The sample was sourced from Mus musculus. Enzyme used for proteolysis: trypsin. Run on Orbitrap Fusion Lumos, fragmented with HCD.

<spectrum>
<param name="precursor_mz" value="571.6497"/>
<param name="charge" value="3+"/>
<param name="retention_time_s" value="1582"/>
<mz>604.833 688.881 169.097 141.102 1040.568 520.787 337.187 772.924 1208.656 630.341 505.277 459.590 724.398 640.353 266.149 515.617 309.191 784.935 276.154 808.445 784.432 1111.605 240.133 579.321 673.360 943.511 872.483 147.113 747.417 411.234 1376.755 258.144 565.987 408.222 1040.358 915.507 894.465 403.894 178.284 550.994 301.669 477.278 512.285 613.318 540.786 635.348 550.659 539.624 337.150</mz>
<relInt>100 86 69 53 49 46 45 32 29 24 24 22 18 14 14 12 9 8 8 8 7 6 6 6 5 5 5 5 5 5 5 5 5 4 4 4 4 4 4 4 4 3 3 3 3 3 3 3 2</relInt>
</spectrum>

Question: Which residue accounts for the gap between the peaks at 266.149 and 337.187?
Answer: Delta = 71.038; match: alanine (A) (residue mass 71.037).

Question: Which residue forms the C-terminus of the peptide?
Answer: K = lysine.

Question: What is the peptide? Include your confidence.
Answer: PAPAPAPAPAK[+114.0429]PKEEK
Probability correct: 99%

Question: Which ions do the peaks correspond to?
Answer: 141.10 = a2; 147.11 = y1; 169.10 = b2; 240.13 = int APA; 258.14 = y2-H2O; 266.15 = b3; 276.15 = y2; 309.19 = a4; 337.19 = b4; 411.23 = int PAK[+114.0429]; 477.28 = a6; 505.28 = b6; 512.29 = y8-NH3 2+; 515.62 = y14 3+; 520.79 = y8 2+; 579.32 = int PAPAK[+114.0429]; 604.83 = y10 2+; 613.32 = y5-NH3; 630.34 = y5; 640.35 = y11 2+; 673.36 = b8; 688.88 = y12 2+; 724.40 = y13 2+; 772.92 = y14 2+; 808.45 = y15 2+; 872.48 = y6; 943.51 = y7; 1040.57 = y8; 1111.61 = y9; 1208.66 = y10; 1376.76 = y12